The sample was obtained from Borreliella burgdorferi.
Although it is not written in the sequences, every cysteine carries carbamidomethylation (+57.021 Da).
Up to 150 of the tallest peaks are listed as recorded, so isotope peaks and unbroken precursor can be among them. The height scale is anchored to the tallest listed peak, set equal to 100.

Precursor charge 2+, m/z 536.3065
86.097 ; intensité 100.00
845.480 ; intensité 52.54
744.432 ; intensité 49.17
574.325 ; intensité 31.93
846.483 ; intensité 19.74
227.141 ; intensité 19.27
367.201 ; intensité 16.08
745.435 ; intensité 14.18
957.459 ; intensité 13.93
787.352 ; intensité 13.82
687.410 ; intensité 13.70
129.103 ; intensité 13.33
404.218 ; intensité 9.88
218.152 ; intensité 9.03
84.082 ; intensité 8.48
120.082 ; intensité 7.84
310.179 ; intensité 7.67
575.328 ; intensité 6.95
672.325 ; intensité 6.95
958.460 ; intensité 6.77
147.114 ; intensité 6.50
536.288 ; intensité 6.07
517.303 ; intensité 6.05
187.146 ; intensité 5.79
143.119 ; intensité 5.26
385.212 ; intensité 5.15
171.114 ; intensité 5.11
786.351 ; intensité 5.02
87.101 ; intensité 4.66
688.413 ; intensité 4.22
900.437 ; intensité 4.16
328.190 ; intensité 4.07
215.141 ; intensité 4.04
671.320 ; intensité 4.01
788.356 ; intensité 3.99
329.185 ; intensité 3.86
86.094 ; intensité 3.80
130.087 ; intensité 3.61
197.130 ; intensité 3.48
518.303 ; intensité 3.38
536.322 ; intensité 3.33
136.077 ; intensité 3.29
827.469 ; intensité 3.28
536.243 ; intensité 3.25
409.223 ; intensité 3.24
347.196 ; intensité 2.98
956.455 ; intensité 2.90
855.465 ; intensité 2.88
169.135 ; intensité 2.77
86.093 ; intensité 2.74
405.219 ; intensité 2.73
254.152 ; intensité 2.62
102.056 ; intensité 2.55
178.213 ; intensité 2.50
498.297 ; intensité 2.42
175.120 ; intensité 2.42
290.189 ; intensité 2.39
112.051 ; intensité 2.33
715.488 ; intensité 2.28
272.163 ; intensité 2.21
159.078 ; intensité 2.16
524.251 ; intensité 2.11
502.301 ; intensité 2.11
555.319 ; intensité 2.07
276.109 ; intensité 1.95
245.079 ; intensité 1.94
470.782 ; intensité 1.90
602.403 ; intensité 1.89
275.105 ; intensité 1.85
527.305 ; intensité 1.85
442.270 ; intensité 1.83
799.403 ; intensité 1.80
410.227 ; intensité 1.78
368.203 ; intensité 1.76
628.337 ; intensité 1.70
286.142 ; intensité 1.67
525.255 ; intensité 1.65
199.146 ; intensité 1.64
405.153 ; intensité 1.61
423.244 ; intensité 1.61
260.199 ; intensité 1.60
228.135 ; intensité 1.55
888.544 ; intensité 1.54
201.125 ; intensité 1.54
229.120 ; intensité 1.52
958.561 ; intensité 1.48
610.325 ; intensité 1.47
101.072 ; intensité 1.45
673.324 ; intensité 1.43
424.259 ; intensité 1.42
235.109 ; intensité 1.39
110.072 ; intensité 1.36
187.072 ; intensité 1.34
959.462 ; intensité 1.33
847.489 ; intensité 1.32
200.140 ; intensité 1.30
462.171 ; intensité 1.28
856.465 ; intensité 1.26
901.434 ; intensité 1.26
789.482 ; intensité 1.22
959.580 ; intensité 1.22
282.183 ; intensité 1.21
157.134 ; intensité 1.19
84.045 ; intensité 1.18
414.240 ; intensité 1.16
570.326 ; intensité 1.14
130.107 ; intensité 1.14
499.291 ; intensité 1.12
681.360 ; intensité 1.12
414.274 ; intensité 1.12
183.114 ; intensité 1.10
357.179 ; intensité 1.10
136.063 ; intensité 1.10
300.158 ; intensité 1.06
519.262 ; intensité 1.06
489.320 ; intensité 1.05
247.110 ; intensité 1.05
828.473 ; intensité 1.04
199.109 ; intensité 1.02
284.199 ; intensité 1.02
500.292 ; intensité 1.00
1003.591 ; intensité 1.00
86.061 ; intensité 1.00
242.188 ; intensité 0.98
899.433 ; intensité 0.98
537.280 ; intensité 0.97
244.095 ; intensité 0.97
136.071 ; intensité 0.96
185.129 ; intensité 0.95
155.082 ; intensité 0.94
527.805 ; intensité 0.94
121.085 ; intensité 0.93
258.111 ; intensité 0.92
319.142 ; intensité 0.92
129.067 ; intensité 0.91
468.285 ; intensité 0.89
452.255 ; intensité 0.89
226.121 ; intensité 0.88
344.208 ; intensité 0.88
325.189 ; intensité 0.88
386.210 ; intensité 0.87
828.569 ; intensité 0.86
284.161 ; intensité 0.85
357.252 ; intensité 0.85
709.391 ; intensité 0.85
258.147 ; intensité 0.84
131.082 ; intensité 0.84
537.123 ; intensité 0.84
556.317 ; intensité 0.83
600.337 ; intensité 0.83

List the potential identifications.
* [+42.0106]-AITGLGLGEAK | very strong, 99%

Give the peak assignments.
84.045: Imm-E-H2O | 84.082: Imm-K-NH3 | 86.061: a1 | 86.097: Imm-L/I | 87.101: Imm-L/I iso1 | 102.056: Imm-E | 129.103: y1-H2O | 130.087: y1-NH3 | 130.107: y1-H2O iso1 | 131.082: int TG-CO | 143.119: int GL-CO | 147.114: y1 | 159.078: int TG | 171.114: int GL | 187.072: int GE | 187.146: int IT-CO | 197.130: int IT-H2O | 199.146: a2 | 200.140: y2-H2O | 201.125: y2-NH3 | 215.141: int IT | 218.152: y2 | 227.141: b2 | 228.135: int GLG | 254.152: int ITG-H2O | 258.111: int GEA | 272.163: int ITG | 284.199: int LGL | 300.158: int LGE | 310.179: b3-H2O | 328.190: b3 | 329.185: y3-H2O | 344.208: y7^2+ | 347.196: y3 | 357.179: int GLGE | 367.201: b4-H2O | 368.203: b4-H2O iso1 | 385.212: b4 | 386.210: y4-H2O | 404.218: y4 | 405.219: y4 iso1 | 414.240: y9-H2O^2+ | 423.244: y9^2+ | 470.782: y10-H2O^2+ | 498.297: b5 | 499.291: y5-H2O | 517.303: y5 | 518.303: y5 iso1 | 527.305: prec-H2O^2+ | 527.805: prec-H2O^2+ iso1 | 555.319: b6 | 556.317: b6 iso1 | 574.325: y6 | 575.328: y6 iso1 | 687.410: y7 | 688.413: y7 iso1 | 744.432: y8 | 745.435: y8 iso1 | 827.469: y9-H2O | 828.473: y9-H2O iso1 | 845.480: y9 | 846.483: y9 iso1 | 847.489: y9 iso2 | 958.561: y10 | 959.580: y10 iso1

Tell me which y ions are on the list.
y1, y2, y3, y4, y5, y6, y7, y8, y9 and y10.

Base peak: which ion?
That's Imm-L/I at m/z 86.097, in other words the immonium ion of leucine or isoleucine.